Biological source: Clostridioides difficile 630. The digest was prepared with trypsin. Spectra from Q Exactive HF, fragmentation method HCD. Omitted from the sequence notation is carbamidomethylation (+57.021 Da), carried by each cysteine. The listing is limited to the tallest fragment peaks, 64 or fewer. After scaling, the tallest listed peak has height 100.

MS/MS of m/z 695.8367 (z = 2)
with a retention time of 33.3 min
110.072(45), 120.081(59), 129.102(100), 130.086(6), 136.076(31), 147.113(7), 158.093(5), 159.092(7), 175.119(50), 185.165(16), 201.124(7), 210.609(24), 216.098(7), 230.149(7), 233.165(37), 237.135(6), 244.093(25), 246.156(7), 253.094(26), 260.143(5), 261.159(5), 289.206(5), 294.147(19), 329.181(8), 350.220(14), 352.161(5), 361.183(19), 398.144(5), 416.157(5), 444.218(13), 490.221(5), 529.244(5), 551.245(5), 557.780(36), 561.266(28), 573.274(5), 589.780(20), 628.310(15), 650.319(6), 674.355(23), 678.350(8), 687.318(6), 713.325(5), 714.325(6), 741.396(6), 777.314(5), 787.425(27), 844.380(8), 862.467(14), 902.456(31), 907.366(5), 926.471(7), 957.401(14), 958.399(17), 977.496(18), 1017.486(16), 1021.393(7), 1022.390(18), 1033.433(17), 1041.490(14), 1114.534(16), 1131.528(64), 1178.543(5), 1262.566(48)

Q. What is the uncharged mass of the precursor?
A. The m/z less the proton mass (1.00728), all multiplied by 2, is 1389.659 Da.

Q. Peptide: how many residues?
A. It has 12 residues.

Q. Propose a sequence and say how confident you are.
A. KMNDDLIAEGER, 99%

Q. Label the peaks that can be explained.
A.
mz,ion
158.093,y1-17
175.119,y1
260.143,b2
361.183,y3
490.221,y4
561.266,y5
674.355,y6
687.318,precursor-17(2+)
787.425,y7
902.456,y8
1017.486,y9
1131.528,y10
1262.566,y11

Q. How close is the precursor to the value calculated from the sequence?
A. Against the calculated m/z of 695.8352, the error is +2.2 ppm.

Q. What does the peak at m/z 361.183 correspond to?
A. The ion at m/z 361.183 is y3, corresponding to the last 3 residues (GER), charge 1+.

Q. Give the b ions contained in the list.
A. b2.

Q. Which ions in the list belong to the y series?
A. y1, y3, y4, y5, y6, y7, y8, y9, y10 and y11.